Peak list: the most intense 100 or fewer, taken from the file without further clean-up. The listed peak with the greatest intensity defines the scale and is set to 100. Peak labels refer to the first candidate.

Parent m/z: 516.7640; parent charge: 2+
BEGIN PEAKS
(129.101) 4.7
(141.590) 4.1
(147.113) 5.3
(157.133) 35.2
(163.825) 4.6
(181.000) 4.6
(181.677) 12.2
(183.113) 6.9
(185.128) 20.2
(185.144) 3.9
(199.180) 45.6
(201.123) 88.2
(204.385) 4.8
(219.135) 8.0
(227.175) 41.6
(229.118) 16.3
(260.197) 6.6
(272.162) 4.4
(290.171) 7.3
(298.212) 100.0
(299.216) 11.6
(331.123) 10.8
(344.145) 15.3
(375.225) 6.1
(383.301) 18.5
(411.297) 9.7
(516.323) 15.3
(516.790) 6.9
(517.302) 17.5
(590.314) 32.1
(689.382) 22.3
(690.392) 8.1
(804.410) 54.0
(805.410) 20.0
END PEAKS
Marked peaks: 129.101 y1-H2O, 147.113 y1, 201.123 a2, 229.118 b2, 260.197 y2, 331.123 internal-SQD, 344.145 b3, 375.225 y3, 590.314 y5, 689.382 y6, 804.410 y7, 805.410 y7 13C
Candidate peptides:
- DLDVSQDLK (confidence 0.99)
Mods: none
Molecular formula: C43H73N11O18
Theoretical neutral mass: 1031.5135 Da
Backbone bonds with an ion: 6 of 8
Measured neutral mass: 1031.513 Da
Order not fixed by the main ion series: D1-L2, S5-Q6

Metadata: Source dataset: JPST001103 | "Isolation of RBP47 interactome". The sample derives from Arabidopsis thaliana. Sample details: material: leaf; extract: anti-GFP immunoprecipitate, on-bead tryptic digest. Proteins were cut into peptides with trypsin. Mass spectrometer: LTQ Orbitrap.